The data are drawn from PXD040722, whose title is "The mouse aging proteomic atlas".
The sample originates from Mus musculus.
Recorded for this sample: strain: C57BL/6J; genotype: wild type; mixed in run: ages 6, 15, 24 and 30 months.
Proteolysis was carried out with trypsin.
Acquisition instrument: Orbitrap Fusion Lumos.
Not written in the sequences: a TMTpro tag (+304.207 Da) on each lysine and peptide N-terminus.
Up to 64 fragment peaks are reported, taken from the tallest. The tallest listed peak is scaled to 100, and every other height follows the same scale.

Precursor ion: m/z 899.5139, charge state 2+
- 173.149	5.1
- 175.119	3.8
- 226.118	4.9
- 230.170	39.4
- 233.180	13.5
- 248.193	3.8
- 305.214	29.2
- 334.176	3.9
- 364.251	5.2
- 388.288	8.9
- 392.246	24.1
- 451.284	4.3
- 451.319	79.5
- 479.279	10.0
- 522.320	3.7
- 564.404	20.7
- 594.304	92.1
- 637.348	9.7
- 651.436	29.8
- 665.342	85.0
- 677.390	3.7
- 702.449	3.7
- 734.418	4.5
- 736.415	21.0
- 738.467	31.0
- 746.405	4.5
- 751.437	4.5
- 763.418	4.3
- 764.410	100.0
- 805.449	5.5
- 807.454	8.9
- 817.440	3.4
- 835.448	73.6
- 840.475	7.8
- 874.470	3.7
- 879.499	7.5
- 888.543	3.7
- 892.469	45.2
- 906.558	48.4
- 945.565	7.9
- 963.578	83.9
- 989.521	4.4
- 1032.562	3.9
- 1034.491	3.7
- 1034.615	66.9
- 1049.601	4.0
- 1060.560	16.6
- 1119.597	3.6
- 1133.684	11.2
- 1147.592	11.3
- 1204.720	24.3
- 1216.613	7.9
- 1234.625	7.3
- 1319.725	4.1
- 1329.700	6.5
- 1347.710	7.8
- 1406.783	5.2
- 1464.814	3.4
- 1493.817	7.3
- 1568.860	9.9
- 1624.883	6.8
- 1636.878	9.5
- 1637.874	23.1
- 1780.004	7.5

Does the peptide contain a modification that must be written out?
Nope.

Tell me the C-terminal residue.
Lysine, i.e. K.

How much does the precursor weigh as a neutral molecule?
1797.013 Da, from (m/z − 1.00728) × 2.

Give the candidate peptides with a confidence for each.
SSDAVAGPASSLK (confidence 0.99)

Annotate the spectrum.
226.118 (internal-AGP), 305.214 (intact tag), 364.251 (a(1)), 392.246 (b(1)), 451.284 (a(2)), 451.319 (y(1)), 479.279 (b(2)), 564.404 (y(2)), 594.304 (b(3)), 637.348 (a(4)), 651.436 (y(3)), 665.342 (b(4)), 736.415 (a(5)), 738.467 (y(4)), 746.405 (b(5)-H2O), 764.410 (b(5)), 807.454 (a(6)), 817.440 (b(6)-H2O), 835.448 (b(6)), 888.543 (y(6)-H2O), 892.469 (b(7)), 906.558 (y(6)), 945.565 (y(7)-H2O), 963.578 (y(7)), 989.521 (b(8)), 1032.562 (a(9)), 1034.615 (y(8)), 1060.560 (b(9)), 1119.597 (a(10)), 1133.684 (y(9)), 1147.592 (b(10)), 1204.720 (y(10)), 1216.613 (b(11)-H2O), 1234.625 (b(11)), 1329.700 (b(12)-H2O), 1347.710 (b(12)), 1406.783 (y(12))

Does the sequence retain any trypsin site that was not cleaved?
No.

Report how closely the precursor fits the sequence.
Calculated m/z: 899.5137; error: +0.2 ppm.